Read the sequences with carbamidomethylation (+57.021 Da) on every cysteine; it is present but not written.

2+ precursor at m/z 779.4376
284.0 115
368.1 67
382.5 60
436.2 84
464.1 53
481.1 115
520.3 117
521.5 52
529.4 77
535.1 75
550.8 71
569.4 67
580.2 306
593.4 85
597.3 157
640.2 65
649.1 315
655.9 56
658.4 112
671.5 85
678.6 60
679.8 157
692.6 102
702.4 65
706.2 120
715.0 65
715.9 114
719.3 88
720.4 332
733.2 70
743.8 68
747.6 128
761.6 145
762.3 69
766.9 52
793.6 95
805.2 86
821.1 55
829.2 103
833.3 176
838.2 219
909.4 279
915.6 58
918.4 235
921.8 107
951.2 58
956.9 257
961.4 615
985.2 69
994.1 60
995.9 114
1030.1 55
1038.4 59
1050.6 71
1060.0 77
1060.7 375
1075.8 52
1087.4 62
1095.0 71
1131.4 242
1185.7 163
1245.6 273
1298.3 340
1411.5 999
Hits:
* GAALNAVQIAEM(+15.99)LLK | 99%
PTMs: oxidation on M12; Theoretical neutral mass: 1556.8596 Da; Share of listed intensity explained: 58%; Bond coverage: 12 of 14; Order not shown by the fragments: G1-A3
Peaks accounted for:
520.3 → y4
649.1 → y5
720.4 → y6
833.3 → y7
961.4 → y8
1060.7 → y9
1131.4 → y10
1245.6 → y11
679.8 → y12^2
597.3 → b7
838.2 → b9
909.4 → b10
1038.4 → b11
1185.7 → b12
1298.3 → b13
1411.5 → b14
580.2 → b7-NH3
481.1 → b6-NH3 or y8^2
521.5 → y4 M+1

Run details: Origin (species): Oryza sativa. Sample details: material: undifferentiated cultured cells; extract: tryptic digest; fraction: IEF fraction 4. The proteins had been digested by trypsin. Spectra were acquired on LTQ Orbitrap. The fragment scans are low resolution (about ±0.5 m/z).